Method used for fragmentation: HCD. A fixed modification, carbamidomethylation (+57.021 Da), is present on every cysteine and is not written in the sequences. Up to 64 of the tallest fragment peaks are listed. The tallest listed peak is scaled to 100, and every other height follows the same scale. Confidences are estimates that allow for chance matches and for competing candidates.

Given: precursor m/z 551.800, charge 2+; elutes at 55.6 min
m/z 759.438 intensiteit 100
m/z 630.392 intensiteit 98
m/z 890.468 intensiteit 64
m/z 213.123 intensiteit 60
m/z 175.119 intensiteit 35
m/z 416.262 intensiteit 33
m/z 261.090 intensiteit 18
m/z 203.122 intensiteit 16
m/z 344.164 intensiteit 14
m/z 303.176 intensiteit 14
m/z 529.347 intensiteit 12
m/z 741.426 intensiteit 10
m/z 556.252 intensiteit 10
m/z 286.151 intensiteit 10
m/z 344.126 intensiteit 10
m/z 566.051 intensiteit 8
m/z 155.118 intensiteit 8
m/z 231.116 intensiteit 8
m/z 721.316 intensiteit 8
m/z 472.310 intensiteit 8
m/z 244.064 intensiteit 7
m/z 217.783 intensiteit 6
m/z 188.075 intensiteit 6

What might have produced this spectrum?
(ac)-AVMETLLQR
Chance of being right: 99%

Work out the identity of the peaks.
175.119 -> y_1 +R, 303.176 -> y_2 +Q, 416.262 -> y_3 +L, 529.347 -> y_4 +L, 630.392 -> y_5 +T, 759.438 -> y_6 +E, 890.468 -> y_7 +M, 213.123 -> b_2 +(ac)-AV, 344.164 -> b_3 +M, 286.151 -> y_2-NH3, 741.426 -> y_6-H2O, 556.252 -> b_5-H2O, 203.122 -> internal VM-CO, 231.116 -> internal VM, 261.090 -> internal ME

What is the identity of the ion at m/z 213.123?
Peak at m/z 213.123, assigned b_2: the first 2 residues (AV), charge 1+.

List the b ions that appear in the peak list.
b2 and b3.

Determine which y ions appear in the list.
y1, y2, y3, y4, y5, y6 and y7.